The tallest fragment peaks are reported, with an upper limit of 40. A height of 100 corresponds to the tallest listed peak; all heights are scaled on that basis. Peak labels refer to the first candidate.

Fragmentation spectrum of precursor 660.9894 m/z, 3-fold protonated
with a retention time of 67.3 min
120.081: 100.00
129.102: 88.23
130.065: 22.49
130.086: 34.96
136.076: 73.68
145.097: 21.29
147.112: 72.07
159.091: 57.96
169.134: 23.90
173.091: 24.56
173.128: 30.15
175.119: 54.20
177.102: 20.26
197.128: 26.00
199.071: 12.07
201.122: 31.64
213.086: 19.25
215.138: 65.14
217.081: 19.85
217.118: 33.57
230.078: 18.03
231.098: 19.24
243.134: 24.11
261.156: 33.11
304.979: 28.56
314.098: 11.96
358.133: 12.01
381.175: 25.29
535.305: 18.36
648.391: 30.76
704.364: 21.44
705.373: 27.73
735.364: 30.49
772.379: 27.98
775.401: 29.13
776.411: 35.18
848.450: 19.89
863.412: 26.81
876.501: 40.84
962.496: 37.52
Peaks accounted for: y1-H2O (129.102) | y1-NH3 (130.086) | a2 (145.097) | y1 (147.112) | b2 (173.091) | y2 (261.156) | y6 (735.364) | b7 (772.379) | y7 (848.450)
Potential peptides:
1. TAEKENVMTELTMEINK (high)
Modifications: none | Explained intensity: 26% | Backbone bonds with an ion: 6 of 16

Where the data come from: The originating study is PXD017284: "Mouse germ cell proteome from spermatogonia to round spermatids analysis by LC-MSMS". Organism: Mus musculus. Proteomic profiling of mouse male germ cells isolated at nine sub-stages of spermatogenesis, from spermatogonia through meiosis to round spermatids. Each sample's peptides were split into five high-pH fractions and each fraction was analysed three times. Conditions of this sample: material: male germ cells; time: round spermatids; fraction: fraction 1. Peptides were produced with trypsin as the protease. Instrument = Q Exactive HF; fragmentation = HCD.